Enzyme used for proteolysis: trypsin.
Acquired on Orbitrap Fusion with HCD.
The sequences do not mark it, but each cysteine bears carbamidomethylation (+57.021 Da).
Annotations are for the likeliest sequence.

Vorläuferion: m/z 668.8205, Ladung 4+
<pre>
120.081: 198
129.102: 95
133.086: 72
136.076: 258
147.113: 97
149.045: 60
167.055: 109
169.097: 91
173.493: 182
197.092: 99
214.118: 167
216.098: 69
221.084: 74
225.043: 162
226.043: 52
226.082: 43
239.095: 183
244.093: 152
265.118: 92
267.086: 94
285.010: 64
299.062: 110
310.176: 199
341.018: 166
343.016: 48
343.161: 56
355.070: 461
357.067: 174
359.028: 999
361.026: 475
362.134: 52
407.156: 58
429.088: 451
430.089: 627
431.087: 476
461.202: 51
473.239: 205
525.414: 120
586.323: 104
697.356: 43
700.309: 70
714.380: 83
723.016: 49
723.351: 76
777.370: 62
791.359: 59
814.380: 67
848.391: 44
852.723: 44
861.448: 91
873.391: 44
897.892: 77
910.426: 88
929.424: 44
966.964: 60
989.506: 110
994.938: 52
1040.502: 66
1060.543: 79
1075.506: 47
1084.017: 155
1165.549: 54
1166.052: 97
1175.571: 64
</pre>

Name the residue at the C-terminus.
It is lysine (K).

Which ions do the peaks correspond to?
147.113  y1 +K
310.176  y2 +Y
473.239  y3 +Y
586.323  y4 +I
714.380  y5 +Q
861.448  y6 +F
989.506  y8 +GA
1060.543  y9 +A
1175.571  y10 +D
910.426  y15++
966.964  y16++ +L
1040.502  y17++ +F
1084.017  y18++ +S
723.016  y18+++
1165.549  y19++ +Y
777.370  y19+++
214.118  b2 +VN
343.161  b3 +E
129.102  y1-H2O
697.356  y5-NH3
1075.506  y18-NH3++
197.092  b2-NH3
897.892  b16-NH3++
244.093  DAG internal
407.156  NEY internal
120.081  immonium F
136.076  immonium Y
723.351  y18+++ isotope
1166.052  y19++ isotope

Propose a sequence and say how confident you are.
VNEYSFLNHQHQDAGAFQIYYK
Probability: 99%

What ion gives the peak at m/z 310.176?
That's y2 at m/z 310.176, in other words the last 2 residues (YK), charge 1+.